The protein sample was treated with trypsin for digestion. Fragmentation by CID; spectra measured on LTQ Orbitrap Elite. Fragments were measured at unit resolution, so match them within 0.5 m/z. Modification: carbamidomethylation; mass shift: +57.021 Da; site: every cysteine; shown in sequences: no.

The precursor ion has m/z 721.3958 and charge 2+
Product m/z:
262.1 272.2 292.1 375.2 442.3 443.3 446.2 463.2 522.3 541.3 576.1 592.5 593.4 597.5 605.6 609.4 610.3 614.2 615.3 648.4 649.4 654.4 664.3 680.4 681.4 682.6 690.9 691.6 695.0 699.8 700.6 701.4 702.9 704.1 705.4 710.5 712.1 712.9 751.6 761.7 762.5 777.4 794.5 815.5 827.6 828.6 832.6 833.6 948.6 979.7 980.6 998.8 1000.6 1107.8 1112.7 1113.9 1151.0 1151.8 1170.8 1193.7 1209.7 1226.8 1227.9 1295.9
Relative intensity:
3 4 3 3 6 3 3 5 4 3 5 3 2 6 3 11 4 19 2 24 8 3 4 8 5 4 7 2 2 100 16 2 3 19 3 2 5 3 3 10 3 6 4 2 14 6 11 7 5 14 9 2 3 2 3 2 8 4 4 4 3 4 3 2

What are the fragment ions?
y5 (648.4), y6 +L (761.7), y7 +A (832.6), y8 +F (979.7), y9++ +K[Carbamyl] (576.1), b3 +YQK[Carbamyl] (463.2), b4 +F (610.3), b5 +A (681.4), b6 +L (794.5), b10 (1295.9), y7-NH3 (815.5), b5-NH3 (664.3), b6-NH3 (777.4), y5 M+1 (649.4), y6 M+1 (762.5), y7 M+1 (833.6), y8 M+1 (980.6)

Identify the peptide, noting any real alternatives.
#1 YQK[Carbamyl]FALPQYLK 90%

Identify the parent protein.
Alpha-S2-casein (CSN1S2, P02663, Bos taurus), residues 186 to 196.